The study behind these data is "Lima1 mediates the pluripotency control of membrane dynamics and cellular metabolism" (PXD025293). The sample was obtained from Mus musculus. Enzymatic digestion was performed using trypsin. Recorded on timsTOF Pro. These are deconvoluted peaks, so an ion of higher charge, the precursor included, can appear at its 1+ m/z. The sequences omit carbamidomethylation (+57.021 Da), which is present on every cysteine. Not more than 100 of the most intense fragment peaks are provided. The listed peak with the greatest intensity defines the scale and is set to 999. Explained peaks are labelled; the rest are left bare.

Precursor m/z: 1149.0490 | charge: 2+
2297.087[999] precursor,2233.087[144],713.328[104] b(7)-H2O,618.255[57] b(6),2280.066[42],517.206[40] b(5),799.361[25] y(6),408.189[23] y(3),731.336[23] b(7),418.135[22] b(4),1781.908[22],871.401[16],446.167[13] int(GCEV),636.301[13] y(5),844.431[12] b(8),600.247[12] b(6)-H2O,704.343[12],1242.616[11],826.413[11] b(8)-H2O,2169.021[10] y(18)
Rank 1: AGCEVTILFADLHAYLDNM[Oxidation]K
Probability: 90%
Modifications: oxidation on M19
Monoisotopic mass: 2296.0868 Da
Precursor mass error: -1.5 ppm
Share of listed intensity explained: 85%
Bonds covered: 9 of 19
Precursor neutral mass: 2296.083 Da